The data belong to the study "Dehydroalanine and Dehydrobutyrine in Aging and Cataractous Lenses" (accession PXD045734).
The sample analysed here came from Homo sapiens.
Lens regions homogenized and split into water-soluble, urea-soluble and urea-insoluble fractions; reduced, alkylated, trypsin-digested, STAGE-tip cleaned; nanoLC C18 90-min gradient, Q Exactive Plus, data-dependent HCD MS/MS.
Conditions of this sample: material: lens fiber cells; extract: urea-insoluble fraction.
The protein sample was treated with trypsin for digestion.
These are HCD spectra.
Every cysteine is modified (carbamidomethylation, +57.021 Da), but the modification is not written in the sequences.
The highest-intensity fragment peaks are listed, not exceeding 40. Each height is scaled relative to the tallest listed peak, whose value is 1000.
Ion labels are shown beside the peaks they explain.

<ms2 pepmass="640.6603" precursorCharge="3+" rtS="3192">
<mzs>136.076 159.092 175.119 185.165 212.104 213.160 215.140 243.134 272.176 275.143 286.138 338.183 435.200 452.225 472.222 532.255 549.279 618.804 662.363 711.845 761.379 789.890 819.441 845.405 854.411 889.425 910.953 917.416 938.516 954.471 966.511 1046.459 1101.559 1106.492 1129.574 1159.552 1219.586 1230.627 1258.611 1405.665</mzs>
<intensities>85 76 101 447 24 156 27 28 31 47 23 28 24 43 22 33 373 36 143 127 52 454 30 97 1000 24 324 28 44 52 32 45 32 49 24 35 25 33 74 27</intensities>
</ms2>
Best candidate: no confident match